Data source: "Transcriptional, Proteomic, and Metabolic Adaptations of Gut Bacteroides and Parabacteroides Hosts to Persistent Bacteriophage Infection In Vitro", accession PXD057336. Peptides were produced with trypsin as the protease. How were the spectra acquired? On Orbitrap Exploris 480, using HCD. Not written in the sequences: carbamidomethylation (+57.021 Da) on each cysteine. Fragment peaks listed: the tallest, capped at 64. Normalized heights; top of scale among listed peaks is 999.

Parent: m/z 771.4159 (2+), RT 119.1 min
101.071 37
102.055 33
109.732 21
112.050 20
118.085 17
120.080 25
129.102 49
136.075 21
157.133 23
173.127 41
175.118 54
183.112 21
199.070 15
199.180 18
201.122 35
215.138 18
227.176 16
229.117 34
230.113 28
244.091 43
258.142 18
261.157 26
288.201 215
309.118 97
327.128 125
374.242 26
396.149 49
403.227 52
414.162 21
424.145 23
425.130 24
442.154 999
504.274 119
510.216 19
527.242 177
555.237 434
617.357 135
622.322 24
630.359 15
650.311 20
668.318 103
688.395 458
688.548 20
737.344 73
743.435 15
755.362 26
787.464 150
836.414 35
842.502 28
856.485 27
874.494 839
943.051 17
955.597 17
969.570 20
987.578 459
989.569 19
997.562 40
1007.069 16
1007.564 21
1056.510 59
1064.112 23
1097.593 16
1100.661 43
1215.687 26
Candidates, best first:
* (pyro)-QSQDLLSVAITDLR (secure)
Modified residues: cyclisation to pyroglutamate on the N-terminus
Matched intensity: 88%
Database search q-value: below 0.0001
Measured neutral mass: 1540.817 Da
Order not shown by the fragments: Q1-S2
Ion assignments:
Q immonium 101.071
internal LS-CO 173.127
y1 175.118
internal LS-H2O 183.112
b2 199.070
internal LL-CO 199.180
internal LS 201.122
internal IT 215.138
internal LL 227.176
internal DL 229.117
internal QD 244.091
internal SVA 258.142
y2 288.201
b3-H2O 309.118
b3 327.128
y3 403.227
a4 414.162
b4-H2O 424.145
b4-NH3 425.130
b4 442.154
y4 504.274
a5 527.242
b5 555.237
y5 617.357
b6-H2O 650.311
b6 668.318
y6 688.395
b7-H2O 737.344
y7 787.464
b8-H2O 836.414
y8-H2O 856.485
y8 874.494
y9-H2O 969.570
y9 987.578
y10 1100.661
y11 1215.687